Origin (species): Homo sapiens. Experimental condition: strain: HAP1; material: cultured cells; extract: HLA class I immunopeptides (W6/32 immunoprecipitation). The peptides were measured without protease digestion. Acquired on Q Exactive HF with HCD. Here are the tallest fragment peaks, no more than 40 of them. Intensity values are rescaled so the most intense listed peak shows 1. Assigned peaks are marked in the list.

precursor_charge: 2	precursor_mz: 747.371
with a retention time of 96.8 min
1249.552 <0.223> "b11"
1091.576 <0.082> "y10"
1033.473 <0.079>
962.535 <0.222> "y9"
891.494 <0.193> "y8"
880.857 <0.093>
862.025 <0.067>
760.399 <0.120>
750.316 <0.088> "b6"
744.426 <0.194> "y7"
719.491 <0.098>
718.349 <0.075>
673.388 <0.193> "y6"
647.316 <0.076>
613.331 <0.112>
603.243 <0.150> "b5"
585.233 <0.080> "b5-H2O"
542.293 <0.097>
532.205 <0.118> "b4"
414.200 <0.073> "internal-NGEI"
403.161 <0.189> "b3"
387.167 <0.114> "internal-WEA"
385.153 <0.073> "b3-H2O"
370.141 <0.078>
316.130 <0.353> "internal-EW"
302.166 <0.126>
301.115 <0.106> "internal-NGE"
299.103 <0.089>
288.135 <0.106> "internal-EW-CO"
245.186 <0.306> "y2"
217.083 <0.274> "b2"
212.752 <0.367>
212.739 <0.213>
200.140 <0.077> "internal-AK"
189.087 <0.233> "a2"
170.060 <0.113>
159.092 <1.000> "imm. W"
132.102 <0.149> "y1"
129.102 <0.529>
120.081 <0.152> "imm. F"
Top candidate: SEWEAFAKNGEIL [99%]
Elemental formula: C68H100N16O22
Theoretical neutral mass: 1492.7198 Da
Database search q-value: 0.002
From protein: Thioredoxin-related transmembrane protein 4 (TMX4, Q9H1E5)
Position in protein: 72-84
Observed mass: 1492.727 Da
Order taken from the database: S1-E2, K8-E11